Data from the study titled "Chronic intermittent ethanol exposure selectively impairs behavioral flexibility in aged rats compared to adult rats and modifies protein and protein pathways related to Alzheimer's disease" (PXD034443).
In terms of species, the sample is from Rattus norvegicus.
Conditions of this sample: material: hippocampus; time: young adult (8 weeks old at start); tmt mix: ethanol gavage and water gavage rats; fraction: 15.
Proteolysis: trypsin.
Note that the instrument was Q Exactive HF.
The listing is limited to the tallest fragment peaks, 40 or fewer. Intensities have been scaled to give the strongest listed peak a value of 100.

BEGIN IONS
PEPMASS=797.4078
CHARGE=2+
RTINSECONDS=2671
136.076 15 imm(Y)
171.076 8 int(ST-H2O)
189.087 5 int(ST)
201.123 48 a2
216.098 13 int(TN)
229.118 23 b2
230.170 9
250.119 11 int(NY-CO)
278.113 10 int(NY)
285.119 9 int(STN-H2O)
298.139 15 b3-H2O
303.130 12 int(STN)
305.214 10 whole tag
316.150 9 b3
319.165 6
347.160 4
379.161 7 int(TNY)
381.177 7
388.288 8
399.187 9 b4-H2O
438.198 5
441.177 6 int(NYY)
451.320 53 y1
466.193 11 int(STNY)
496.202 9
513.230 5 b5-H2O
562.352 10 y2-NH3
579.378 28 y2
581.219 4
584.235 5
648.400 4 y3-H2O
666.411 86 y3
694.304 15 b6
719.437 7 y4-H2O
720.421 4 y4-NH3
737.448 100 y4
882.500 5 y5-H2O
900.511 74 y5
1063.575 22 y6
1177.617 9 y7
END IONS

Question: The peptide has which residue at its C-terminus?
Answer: The residue is lysine (K).

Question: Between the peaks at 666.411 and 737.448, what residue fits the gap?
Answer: Subtraction gives 71.037, which matches the residue mass of alanine (A) (71.037).

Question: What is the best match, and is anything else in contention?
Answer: DISTNYYASQK(+304.21)
Assignment confidence: 0.99

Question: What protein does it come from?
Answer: Endoplasmin (Hsp90b1, Q66HD0), residues 672 to 682.

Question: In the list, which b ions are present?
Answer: b2, b3 and b6.

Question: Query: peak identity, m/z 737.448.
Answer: Peak m/z 737.448 -> y4: the last 4 residues (ASQK), charge 1+.